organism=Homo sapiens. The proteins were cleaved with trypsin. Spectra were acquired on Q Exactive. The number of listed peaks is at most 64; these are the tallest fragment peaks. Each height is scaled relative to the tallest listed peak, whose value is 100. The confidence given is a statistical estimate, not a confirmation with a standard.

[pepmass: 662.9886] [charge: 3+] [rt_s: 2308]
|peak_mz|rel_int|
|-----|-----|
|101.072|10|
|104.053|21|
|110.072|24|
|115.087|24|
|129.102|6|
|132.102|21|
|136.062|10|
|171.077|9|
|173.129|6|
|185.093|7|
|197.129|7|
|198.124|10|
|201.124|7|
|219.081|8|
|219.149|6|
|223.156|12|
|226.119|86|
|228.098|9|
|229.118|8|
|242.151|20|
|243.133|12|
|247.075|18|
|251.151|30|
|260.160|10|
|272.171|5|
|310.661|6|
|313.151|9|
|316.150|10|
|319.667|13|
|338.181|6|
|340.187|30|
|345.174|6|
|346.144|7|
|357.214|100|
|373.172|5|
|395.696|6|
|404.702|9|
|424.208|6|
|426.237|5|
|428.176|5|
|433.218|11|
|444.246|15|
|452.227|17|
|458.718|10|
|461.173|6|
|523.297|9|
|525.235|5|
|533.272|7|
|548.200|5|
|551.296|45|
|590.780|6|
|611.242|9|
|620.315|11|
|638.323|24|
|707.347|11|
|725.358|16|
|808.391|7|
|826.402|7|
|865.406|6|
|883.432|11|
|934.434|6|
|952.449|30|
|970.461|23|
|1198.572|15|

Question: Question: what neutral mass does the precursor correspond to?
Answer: The expression (m/z − 1.00728) × 3 evaluates to 1985.944 Da.

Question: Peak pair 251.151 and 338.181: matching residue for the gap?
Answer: Gap: 87.030 | Match: serine (S) | Residue mass: 87.032

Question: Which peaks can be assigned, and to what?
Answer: 132.102 (y1 +L); 260.160 (y2 +Q); 357.214 (y3 +P); 444.246 (y4 +S); 251.151 (b2 +HL); 338.181 (b3 +S); 452.227 (b4 +N); 551.296 (b5 +V); 638.323 (b6 +S); 319.667 (b6++); 725.358 (b7 +S); 826.402 (b8 +T); 883.432 (b9 +G); 970.461 (b10 +S); 1198.572 (b12 +ID); 242.151 (y2-H2O); 243.133 (y2-NH3); 340.187 (y3-NH3); 426.237 (y4-H2O); 620.315 (b6-H2O); 310.661 (b6-H2O++); 707.347 (b7-H2O); 808.391 (b8-H2O); 404.702 (b8-H2O++); 952.449 (b10-H2O); 533.272 (b11-H2O++); 590.780 (b12-H2O++); 223.156 (a2); 523.297 (a5); 173.129 (internal LS-CO); 185.093 (internal SP); 198.124 (internal PQ-CO); 201.124 (internal LS); 219.081 (internal DM-CO); 226.119 (internal PQ); 229.118 (internal ID); 247.075 (internal DM); 313.151 (internal SPQ); 316.150 (internal SID); 346.144 (internal DMV); 373.172 (internal GSID); 428.176 (internal DSPQ); 461.173 (internal DMVD); 101.072 (Imm-Q); 104.053 (Imm-M); 110.072 (Imm-H)

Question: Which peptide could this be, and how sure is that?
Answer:
  HLSNVSSTGSIDMVDSPQL (99%)